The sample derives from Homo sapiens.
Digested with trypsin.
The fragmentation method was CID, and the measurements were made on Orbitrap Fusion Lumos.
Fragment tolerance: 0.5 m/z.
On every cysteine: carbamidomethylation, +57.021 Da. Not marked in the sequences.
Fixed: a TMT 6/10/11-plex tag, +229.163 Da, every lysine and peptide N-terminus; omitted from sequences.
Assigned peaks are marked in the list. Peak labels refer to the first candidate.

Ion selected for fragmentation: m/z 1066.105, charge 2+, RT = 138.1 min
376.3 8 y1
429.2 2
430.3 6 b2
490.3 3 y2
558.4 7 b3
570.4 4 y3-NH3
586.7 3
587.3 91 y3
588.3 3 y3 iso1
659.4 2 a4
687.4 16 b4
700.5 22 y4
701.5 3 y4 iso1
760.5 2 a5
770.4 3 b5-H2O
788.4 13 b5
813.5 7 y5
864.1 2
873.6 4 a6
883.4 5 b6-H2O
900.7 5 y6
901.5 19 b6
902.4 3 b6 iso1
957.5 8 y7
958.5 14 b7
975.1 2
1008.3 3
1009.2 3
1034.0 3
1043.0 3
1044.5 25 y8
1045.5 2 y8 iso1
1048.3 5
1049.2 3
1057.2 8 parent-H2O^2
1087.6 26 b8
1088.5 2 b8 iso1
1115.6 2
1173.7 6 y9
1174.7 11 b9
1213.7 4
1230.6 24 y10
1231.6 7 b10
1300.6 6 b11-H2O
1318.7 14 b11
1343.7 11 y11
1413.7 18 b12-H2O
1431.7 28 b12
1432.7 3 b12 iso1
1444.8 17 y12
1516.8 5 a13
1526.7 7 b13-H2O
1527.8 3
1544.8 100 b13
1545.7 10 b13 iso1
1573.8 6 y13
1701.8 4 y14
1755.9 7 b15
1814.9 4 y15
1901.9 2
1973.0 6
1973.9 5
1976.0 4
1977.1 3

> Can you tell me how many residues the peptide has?
16 amino acid residues.

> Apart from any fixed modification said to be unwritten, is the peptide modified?
No modification to report.

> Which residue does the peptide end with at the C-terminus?
K, that is, lysine.

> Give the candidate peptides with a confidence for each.
1) SIQETLGESGSLLPNK: 0.99

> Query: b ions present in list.
b2, b3, b4, b5, b6, b7, b8, b9, b10, b11, b12, b13 and b15.

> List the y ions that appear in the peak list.
y1, y2, y3, y4, y5, y6, y7, y8, y9, y10, y11, y12, y13, y14 and y15.

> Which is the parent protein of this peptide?
Small ribosomal subunit protein mS37 (CHCHD1, Q96BP2), residues 88 to 103.

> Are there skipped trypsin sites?
None.